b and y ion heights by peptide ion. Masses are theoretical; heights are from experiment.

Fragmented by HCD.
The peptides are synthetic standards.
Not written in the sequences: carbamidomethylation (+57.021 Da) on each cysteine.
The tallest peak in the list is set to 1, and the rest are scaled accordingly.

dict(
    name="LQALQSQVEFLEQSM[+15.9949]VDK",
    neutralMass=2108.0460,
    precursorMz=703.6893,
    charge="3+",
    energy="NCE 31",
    mz=[147.113,242.150,262.140,298.141,313.187,361.208,426.271,483.234,508.244,595.276,723.334,769.420,852.377,868.489,965.461,998.488,1112.529,1144.600,1241.572,1340.640],
    intensity=[1.00,0.74,0.31,0.10,0.45,0.22,0.06,0.10,0.38,0.90,0.22,0.32,0.45,0.11,0.56,0.05,0.73,0.02,0.29,0.03],
    ann=["y1+","b2+","y2+","y5++","b3+","y3+","b4+","y8++","y4+","y5+","y6+","b7+","y7+","b8+","y8+","y17++","y9+","b10+","y10+","y11+"]
)

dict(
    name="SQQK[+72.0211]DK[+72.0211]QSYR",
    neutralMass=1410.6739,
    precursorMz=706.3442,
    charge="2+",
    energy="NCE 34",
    mz=[175.119,216.098,338.182,344.156,425.214,534.770,544.273,553.273,598.799,659.299,753.389,859.416,868.416,1068.532,1074.506,1196.591],
    intensity=[0.25,0.60,0.16,0.15,0.47,0.04,0.06,0.36,0.03,0.03,0.55,0.02,1.00,0.80,0.01,0.77],
    ann=["y1+","b2+","y2+","b3+","y3+","y7++","b4+","y4+","y8++","b5+","y5+","b6+","y6+","y7+","b8+","y8+"]
)

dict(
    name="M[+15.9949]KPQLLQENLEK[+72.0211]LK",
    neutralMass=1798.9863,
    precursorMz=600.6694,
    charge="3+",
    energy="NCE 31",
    mz=[147.113,276.138,307.670,351.723,373.190,408.745,428.241,460.313,492.763,501.249,589.356,606.326,614.333,702.440,714.409,727.417,816.483,855.476,945.525,1073.584,1186.668],
    intensity=[0.29,0.21,0.18,0.03,0.78,0.11,0.28,0.55,0.13,0.31,0.29,0.18,1.00,0.19,0.08,0.66,0.50,0.04,0.36,0.26,0.03],
    ann=["y1+","b2+","b5++","y5++","b3+","y6++","b7++","y3+","b8++","b4+","y4+","b10++","b5+","y5+","y11++","b6+","y6+","b7+","y7+","y8+","y9+"]
)

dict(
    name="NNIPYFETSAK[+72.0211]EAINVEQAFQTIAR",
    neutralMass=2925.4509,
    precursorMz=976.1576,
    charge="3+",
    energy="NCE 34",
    mz=[175.119,229.093,246.156,342.177,359.240,439.230,460.288,588.346,602.293,669.322,735.415,749.362,769.362,806.452,878.404,934.510,979.452,1063.553,1137.521,1162.621,1244.621,1276.664,1337.637,1389.749,1460.786,1466.680,1537.717,1589.828,1650.801,1789.944,1860.981,1948.013],
    intensity=[0.11,1.00,0.15,0.40,0.06,0.01,0.15,0.12,0.01,0.01,0.26,0.02,0.01,0.23,0.03,0.28,0.04,0.57,0.02,0.19,0.01,0.45,0.02,0.14,0.11,0.01,0.02,0.10,0.01,0.04,0.02,0.02],
    ann=["y1+","b2+","y2+","b3+","y3+","b4+","y4+","y5+","b5+","b11++","y6+","b6+","b13++","y7+","b7+","y8+","b8+","y9+","b10+","y10+","y21++","y11+","b11+","y12+","y13+","b12+","b13+","y14+","b14+","y15+","y16+","y17+"]
)

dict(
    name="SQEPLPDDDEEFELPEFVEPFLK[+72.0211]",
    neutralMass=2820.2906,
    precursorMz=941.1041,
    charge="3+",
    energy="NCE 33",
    mz=[110.071,216.098,345.140,442.193,555.277,589.311,705.382,804.450,951.519,1080.561,1126.453,1177.614,1255.496,1290.698,1402.564],
    intensity=[0.14,1.00,0.69,0.26,0.38,0.25,0.12,0.10,0.08,0.17,0.10,0.82,0.26,0.10,0.08],
    ann=["y1++","b2+","b3+","b4+","b5+","y9++","y5+","y6+","y7+","y8+","b10+","y9+","b11+","y10+","b12+"]
)

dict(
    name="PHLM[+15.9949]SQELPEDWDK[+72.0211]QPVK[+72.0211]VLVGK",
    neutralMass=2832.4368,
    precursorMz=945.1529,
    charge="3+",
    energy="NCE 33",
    mz=[147.113,204.134,235.119,303.203,348.203,416.287,420.189,456.300,495.238,515.355,710.329,715.471,814.540,839.372,897.904,911.592,952.456,1039.651,1178.551,1239.767,1293.578,1354.794,1368.699,1594.684],
    intensity=[0.15,0.54,0.19,0.23,0.06,0.35,0.04,0.15,0.12,0.20,0.07,0.18,0.05,0.34,0.07,1.00,0.94,0.12,0.14,0.12,0.16,0.10,0.05,0.10],
    ann=["y1+","y2+","b2+","y3+","b3+","y4+","b7++","y8++","b4+","y5+","b6+","y6+","y7+","b7+","b14++","y8+","b8+","y9+","b10+","y10+","b11+","y11+","y22++","b13+"]
)

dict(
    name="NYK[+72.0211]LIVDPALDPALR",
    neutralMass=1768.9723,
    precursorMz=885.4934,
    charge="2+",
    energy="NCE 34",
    mz=[175.119,278.114,288.203,456.293,478.230,571.320,591.314,600.337,684.404,704.398,852.494,967.521,1066.589,1179.673,1292.757,1492.873],
    intensity=[0.23,0.05,0.04,0.99,0.75,0.03,0.20,0.02,0.02,0.04,1.00,0.23,0.26,0.28,0.18,0.03],
    ann=["y1+","b2+","y2+","y4+","b3+","y5+","b4+","b10++","y6+","b5+","y8+","y9+","y10+","y11+","y12+","y13+"]
)

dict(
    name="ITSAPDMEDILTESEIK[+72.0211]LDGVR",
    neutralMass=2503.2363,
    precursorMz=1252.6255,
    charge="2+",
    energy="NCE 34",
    mz=[175.119,215.139,302.171,331.209,373.208,446.236,559.320,759.436,872.520,960.398,1001.563,1087.525,1088.595,1217.637,1318.685,1431.769,1544.853,1659.880,1788.923,1919.963],
    intensity=[0.46,0.16,0.06,0.80,0.04,0.15,0.16,0.28,0.11,0.05,0.11,0.04,0.41,0.33,1.00,0.81,0.19,0.24,0.13,0.09],
    ann=["y1+","b2+","b3+","y3+","b4+","y4+","y5+","y6+","y7+","b9+","y8+","b19++","y9+","y10+","y11+","y12+","y13+","y14+","y15+","y16+"]
)

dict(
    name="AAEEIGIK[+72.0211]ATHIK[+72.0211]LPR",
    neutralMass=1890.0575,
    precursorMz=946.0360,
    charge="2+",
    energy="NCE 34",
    mz=[143.081,175.119,272.124,272.172,385.256,401.167,514.251,571.272,585.372,604.362,660.904,684.356,689.414,698.456,745.956,835.515,874.999,884.472,936.562,1007.600,1207.716,1306.700,1320.800,1377.821,1490.905,1506.816,1619.900,1619.948],
    intensity=[0.15,0.18,0.21,0.37,0.14,0.36,0.03,0.15,0.17,0.13,0.03,0.03,0.15,0.16,0.14,0.21,0.02,0.02,0.39,0.58,0.75,0.04,0.17,1.00,0.19,0.04,0.07,0.07],
    ann=["b2+","y1+","b3+","y2+","y3+","b4+","b5+","b6+","y4+","y9++","y10++","b7+","y11++","y5+","y12++","y6+","y14++","b8+","y7+","y8+","y9+","b12+","y10+","y11+","y12+","b13+","b14+","y13+"]
)

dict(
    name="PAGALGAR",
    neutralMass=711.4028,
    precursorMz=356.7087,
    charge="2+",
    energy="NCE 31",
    mz=[169.097,175.119,226.119,246.156,272.664,297.156,303.178,308.182,410.240,416.262,467.261,487.299,538.298,544.320,615.357],
    intensity=[0.40,0.36,0.16,0.02,0.01,0.17,0.14,0.02,0.01,0.17,0.01,0.02,0.01,1.00,0.85],
    ann=["b2+","y1+","b3+","y2+","y6++","b4+","y3+","y7++","b5+","y4+","b6+","y5+","b7+","y6+","y7+"]
)